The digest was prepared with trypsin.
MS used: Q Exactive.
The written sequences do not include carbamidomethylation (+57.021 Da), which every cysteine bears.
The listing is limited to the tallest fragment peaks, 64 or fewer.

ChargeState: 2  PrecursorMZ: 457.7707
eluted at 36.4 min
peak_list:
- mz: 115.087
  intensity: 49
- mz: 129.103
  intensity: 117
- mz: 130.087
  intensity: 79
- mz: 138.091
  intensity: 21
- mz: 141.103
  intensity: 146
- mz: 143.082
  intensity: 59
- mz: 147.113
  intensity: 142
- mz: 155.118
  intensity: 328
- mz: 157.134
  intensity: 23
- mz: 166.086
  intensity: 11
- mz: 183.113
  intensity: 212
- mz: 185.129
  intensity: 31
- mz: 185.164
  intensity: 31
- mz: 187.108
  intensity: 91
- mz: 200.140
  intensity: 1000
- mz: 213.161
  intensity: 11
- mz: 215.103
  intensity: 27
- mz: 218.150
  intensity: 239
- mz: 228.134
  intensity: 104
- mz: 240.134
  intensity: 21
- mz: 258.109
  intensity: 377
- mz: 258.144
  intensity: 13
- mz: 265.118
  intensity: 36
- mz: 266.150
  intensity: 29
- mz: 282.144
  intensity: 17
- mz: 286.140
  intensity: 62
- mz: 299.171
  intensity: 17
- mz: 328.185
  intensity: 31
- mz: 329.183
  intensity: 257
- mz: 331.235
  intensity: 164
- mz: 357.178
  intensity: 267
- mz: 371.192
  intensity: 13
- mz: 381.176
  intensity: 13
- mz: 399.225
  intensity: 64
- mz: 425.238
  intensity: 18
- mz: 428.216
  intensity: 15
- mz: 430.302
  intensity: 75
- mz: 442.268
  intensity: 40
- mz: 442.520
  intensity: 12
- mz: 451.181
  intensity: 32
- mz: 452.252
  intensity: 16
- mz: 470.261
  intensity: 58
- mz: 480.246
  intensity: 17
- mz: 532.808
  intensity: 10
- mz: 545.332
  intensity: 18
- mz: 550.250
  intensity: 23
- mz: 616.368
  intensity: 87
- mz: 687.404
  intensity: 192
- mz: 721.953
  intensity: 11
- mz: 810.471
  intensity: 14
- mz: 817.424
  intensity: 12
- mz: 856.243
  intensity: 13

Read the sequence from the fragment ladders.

The 2+ precursor at m/z 457.7707 corresponds to a neutral mass of 913.527 Da.

Here is the y series, read from the C-terminus and starting from water plus a proton (19.018):
y1 147.113: +128.095 = K
y2 218.150: +71.037 = A
y3 331.235: +113.085 = L/I
y4 430.302: +99.067 = V
y5 545.332: +115.030 = D
y6 616.368: +71.036 = A
y7 687.404: +71.036 = A
Between the last y ion and the whole peptide (MH+): 227.13 = a gap, perhaps A + R, or L/I + N, or Q + V

b ladder, starting at 1.007 for a proton, read from the N-terminus:
b2 228.134: +227.127 = a gap, perhaps A + R, or L/I + N, or Q + V
b3 299.171: +71.037 = A

So far the sequence reads [gap 227.127]AADVLAK, with masses in place of the unread parts. I and L are not distinguished.

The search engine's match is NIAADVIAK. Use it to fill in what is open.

227.127 = NI (calculated 227.127)
Peptide mass: 913.523 Da (calculated).

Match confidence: 99%
Annotated peaks: a2 (200.140), int(AAD) (258.109), int(AADV) (357.178), y2 (218.150), y7 (687.404), y3 (331.235), y1 (147.113), y1-H2O (129.103), b2 (228.134), int(DV-CO) (187.108), y6 (616.368), y1-NH3 (130.087), y4 (430.302), int(ADVI) (399.225), int(ADV) (286.140), int(AA) (143.082), int(AA-CO) (115.087), int(DVI) (328.185), int(IA) (185.129), int(VI-CO) (185.164), int(DV) (215.103), int(IA-CO) (157.134), y5 (545.332), b3 (299.171), b3-NH3 (282.144), int(IAAD) (371.192), int(VI) (213.161)